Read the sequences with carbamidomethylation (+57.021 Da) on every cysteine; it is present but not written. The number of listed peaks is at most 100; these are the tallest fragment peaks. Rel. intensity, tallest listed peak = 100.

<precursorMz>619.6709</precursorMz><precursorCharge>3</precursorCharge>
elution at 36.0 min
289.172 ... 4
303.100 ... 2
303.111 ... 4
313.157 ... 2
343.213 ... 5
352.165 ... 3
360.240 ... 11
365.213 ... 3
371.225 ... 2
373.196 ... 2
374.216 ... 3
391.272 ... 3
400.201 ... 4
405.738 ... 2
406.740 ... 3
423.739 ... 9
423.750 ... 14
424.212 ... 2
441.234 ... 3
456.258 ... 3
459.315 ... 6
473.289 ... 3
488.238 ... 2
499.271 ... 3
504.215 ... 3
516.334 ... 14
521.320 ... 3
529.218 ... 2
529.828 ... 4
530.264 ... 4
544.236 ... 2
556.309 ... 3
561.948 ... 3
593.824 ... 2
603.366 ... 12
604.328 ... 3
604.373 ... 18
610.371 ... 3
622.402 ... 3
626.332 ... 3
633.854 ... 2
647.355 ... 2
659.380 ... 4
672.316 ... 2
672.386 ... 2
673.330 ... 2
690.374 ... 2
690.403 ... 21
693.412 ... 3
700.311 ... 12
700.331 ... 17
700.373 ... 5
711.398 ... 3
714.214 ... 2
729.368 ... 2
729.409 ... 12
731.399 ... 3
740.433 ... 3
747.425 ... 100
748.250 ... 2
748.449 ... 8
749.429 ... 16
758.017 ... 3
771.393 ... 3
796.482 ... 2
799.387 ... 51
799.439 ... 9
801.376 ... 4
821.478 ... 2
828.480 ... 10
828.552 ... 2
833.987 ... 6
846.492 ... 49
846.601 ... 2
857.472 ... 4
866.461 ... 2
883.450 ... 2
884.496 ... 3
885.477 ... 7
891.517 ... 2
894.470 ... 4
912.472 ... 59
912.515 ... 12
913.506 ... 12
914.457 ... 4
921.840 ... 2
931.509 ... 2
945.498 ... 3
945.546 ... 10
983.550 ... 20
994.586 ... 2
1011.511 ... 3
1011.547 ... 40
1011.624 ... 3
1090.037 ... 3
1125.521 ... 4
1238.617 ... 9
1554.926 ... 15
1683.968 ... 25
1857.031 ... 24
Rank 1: [+42.0106]-MESRPGVLVVGSSGVGKR
How sure: 99%
Not ruled out: none close
PTMs: acetylation on the N-terminus | Chemical formula: C78H137N25O25S | Calculated mass: 1855.9938 Da | Precursor mass error: -1.6 ppm | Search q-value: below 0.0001 | Neutral mass: 1855.991 Da
Peaks accounted for:
360.240  y3
459.315  y4
516.334  y5
603.366  y6
690.403  y7
747.425  y8
374.216  y8++
846.492  y9
423.739  y9++
945.546  y10
473.289  y10++
529.828  y11++
1554.926  y16
1683.968  y17
303.100  b2
700.311  b6
799.387  b7
400.201  b7++
912.472  b8
1011.547  b9
343.213  y3-NH3
672.386  y7-H2O
729.409  y8-H2O
365.213  y8-H2O++
828.480  y9-H2O
521.320  y11-NH3++
833.987  y17-NH3++
529.218  b4-NH3
894.470  b8-H2O
771.393  a7
983.550  a9
1857.031  p

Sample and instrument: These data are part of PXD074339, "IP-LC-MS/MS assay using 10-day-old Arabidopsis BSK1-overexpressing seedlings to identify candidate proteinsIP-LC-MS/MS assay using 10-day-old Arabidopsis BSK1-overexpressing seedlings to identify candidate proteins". This one is from Arabidopsis thaliana. The study seeks proteins that interact with the kinase BSK1 in Arabidopsis. The sample: material: seedlings; time: 10 days; extract: anti-GFP immunoprecipitation. The digestion used trypsin. Run on timsTOF Pro, fragmented with CID.